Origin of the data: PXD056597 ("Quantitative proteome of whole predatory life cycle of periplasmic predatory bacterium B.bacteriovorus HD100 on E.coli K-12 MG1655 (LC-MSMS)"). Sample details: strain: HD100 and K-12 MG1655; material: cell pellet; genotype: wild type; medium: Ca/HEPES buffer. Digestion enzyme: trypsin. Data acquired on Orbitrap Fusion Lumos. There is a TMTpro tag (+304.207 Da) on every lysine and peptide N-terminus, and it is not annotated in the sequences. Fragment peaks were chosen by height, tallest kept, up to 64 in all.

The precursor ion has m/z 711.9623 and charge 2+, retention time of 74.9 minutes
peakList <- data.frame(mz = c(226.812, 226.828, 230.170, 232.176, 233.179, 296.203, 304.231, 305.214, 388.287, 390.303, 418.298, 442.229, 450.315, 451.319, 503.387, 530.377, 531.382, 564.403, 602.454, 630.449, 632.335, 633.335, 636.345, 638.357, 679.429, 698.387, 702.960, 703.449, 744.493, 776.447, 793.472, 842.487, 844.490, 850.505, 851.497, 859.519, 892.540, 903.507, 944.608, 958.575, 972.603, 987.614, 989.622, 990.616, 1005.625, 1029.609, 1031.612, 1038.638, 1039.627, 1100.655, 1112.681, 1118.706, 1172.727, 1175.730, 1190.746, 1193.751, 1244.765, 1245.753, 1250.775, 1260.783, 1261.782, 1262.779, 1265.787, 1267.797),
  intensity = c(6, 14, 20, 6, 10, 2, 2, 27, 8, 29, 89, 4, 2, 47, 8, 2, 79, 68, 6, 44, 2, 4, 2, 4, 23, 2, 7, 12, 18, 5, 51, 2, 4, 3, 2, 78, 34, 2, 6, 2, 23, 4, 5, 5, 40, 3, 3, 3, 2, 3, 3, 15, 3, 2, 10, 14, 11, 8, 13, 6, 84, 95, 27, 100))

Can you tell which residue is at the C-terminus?
Lysine, written K.

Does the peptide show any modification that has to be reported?
No, none.

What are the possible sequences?
LLVNDLK, probability 0.99

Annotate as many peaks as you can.
305.214  whole tag
390.303  a1+
418.298  b1+
442.229  internal LVND
451.319  y1+
503.387  a2+
531.382  b2+
564.403  y2+
602.454  a3+
630.449  b3+
679.429  y3+
702.960  precursor-H2O++
703.449  precursor-NH3++
744.493  b4+
776.447  y4-NH3+
793.472  y4+
842.487  b5-NH3+
859.519  b5+
892.540  y5+
944.608  a6+
972.603  b6+
987.614  y6-H2O+
1005.625  y6+

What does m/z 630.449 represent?
The identity of the m/z 630.449 peak is b3+: the first 3 residues (LLV), charge 1+.